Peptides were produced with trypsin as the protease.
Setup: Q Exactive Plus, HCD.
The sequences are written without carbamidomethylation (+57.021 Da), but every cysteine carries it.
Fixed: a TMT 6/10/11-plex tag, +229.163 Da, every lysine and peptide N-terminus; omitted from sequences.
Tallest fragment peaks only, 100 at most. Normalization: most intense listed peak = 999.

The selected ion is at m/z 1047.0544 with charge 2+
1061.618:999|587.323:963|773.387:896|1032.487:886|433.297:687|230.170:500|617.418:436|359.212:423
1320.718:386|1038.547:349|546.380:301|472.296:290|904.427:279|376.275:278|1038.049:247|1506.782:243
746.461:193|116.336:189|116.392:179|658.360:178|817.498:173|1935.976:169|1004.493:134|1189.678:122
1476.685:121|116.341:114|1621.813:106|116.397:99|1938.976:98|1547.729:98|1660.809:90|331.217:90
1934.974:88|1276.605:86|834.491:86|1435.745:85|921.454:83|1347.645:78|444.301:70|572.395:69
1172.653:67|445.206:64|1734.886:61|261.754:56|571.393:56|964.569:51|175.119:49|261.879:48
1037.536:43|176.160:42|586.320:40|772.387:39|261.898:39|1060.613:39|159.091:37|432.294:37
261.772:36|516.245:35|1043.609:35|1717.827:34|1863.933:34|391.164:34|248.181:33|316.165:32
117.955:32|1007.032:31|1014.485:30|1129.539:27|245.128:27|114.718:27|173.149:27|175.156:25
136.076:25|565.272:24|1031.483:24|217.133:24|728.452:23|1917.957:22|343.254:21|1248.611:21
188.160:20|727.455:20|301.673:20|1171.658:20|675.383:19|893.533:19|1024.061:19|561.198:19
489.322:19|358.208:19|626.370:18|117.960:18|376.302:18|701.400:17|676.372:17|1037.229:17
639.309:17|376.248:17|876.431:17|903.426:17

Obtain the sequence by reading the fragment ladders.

The 2+ precursor ion, m/z 1047.0544, has neutral mass 2092.094 Da.

y-ion series, C-terminus onward, starting at 19.018 (water plus a proton):
y1 376.275: +357.257 = K(+229.16)
y2 433.297: +57.022 = G
y3 546.380: +113.083 = L/I
y4 617.418: +71.038 = A
y5 746.461: +129.043 = E
y6 817.498: +71.037 = A
y7 964.569: +147.071 = F
y8 1061.618: +97.049 = P
y9 1189.678: +128.060 = Q
y10 1320.718: +131.040 = M
y11 1435.745: +115.027 = D
y12 1506.782: +71.037 = A
y13 1621.813: +115.031 = D
y14 1734.886: +113.073 = L/I
From the final y ion to the full peptide (MH+): 358.22 = E with the terminal +229.16

b series (read from the N-terminus; start 1.007, a proton):
b1 359.212: +358.205 = E with the terminal +229.16
b2 472.296: +113.084 = L/I
b3 587.323: +115.027 = D
b4 658.360: +71.037 = A
b5 773.387: +115.027 = D
b6 904.427: +131.040 = M
b7 1032.487: +128.060 = Q
b8 1129.539: +97.052 = P
b9 1276.605: +147.066 = F
b10 1347.645: +71.040 = A
b11 1476.685: +129.040 = E
b12 1547.729: +71.044 = A
b13 1660.809: +113.080 = L/I
b14 1717.827: +57.018 = G
Subtract the last b ion from the whole peptide (MH+, less water): 357.26 = K(+229.16)

The peptide in the match is EIDADMQPFAEALGK, at 2092.092 Da by calculation. Telling L from I takes more than these masses.

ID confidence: 99%
Interpreted peaks: {"y8": 1061.618, "b3": 587.323, "b5": 773.387, "b7": 1032.487, "y2": 433.297, "cleaved tag": 230.170, "y4": 617.418, "b1": 359.212, "y10": 1320.718, "parent-NH3(2+)": 1038.547, "y3": 546.380, "b2": 472.296, "b6": 904.427, "y1": 376.275, "parent-H2O(2+)": 1038.049, "y12": 1506.782, "y5": 746.461, "b4": 658.360, "y6": 817.498, "a7": 1004.493, "y9": 1189.678, "b11": 1476.685, "y13": 1621.813, "b12": 1547.729, "b13": 1660.809, "a1": 331.217, "b9": 1276.605, "y11": 1435.745, "b10": 1347.645, "a2": 444.301, "y9-NH3": 1172.653, "PFAE internal": 445.206, "y14": 1734.886, "y7": 964.569, "PFAEA internal": 516.245, "y8-H2O": 1043.609, "b14": 1717.827, "PFA internal": 316.165, "b7-H2O": 1014.485, "b8": 1129.539, "PF internal": 245.128, "PF-CO internal": 217.133, "y5-H2O": 728.452, "a9": 1248.611, "y9-H2O": 1171.658, "a6": 876.431}